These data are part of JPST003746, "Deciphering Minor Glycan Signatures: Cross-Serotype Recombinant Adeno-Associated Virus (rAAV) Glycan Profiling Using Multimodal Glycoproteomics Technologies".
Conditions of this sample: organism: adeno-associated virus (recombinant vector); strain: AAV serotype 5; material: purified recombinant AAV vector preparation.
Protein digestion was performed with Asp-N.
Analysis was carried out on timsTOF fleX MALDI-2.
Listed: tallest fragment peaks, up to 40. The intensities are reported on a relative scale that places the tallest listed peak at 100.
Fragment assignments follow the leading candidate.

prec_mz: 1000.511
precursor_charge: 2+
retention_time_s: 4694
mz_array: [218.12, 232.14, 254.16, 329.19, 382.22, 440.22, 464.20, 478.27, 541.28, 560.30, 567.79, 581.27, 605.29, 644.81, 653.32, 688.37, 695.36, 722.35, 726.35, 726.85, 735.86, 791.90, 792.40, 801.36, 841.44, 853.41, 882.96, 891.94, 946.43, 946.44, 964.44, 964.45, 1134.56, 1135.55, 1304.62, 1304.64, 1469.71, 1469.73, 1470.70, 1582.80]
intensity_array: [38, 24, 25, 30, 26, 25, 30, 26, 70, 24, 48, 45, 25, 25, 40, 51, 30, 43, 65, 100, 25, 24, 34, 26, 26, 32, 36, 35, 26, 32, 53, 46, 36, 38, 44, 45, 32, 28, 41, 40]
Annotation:
| m/z | ion |
|---|---|
| 722.35 | b6 |
| 964.45 | b8 +NQ |
| 1134.56 | b10 +LG |
| 1469.71 | b13 +STF |
| 1582.80 | b14 +I |
| 541.28 | b5-H2O |
| 946.44 | b8-H2O |
| 1304.62 | b12-H2O |
| 329.19 | int(VTAG) |
Putative peptide: ITGTWYNQLGSTFIVTAGA (0.90)
Modified residues: none
Matched intensity: 25%
Bonds covered: 5 of 18
Observed mass: 1999.007 Da
Termini: one end was not made by the enzyme
Order taken from the database: I1-Y6, N7-Q8, L9-G10, S11-F13, V15-A19